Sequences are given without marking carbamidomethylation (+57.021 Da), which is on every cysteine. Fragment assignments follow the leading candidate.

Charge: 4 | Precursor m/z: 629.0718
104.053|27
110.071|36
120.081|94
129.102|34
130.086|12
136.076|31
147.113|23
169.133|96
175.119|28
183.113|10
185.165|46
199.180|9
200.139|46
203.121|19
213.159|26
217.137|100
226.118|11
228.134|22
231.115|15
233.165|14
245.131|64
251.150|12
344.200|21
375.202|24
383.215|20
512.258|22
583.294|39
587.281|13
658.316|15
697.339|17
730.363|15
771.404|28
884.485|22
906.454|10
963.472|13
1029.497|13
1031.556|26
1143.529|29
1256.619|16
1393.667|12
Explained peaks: immonium M at 104.053; immonium H at 110.071; immonium F at 120.081; y1 at 175.119; internal-VL-28 at 185.165; internal-MV-28 at 203.121; internal-VL at 213.159; a2 at 217.137; internal-MV at 231.115; b2 at 245.131; internal-LH at 251.150; b3 at 344.200; y3 at 383.215; y4 at 512.258; y5 at 583.294; y12^2 at 697.339; y6 at 730.363; y16^2 at 906.454; y17^2 at 963.472; y10 at 1143.529; y11 at 1256.619; y12 at 1393.667
Top hit: IMVLMNSAFLHLGQNNFAEAHR (prob. 0.99)
Mods: none | Calculated mass: 2512.2468 Da | Mass error: +4.5 ppm | Cleavages seen: 12 of 21 | Source protein: Trafficking protein particle complex subunit 12 (TRAPPC12, Q8WVT3) | Species: Homo sapiens | Order taken from the database: I1-M2, L4-M5, S7-L10, G13-N16, A20-H21
Probable second peptide in the scan: NLFILAYNYK, 2+, precursor 629.85. Ions: y1 at 147.113; b2 at 228.134; b3 at 375.202; y4 at 587.281; y5 at 658.316; y6 at 771.404; y7 at 884.485; y8 at 1031.556

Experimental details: This one is from Homo sapiens. Experimental condition: strain: VCaP; material: prostate cancer cell line. Proteins were subjected to digestion with trypsin. Data were collected with HCD fragmentation on Q Exactive Plus.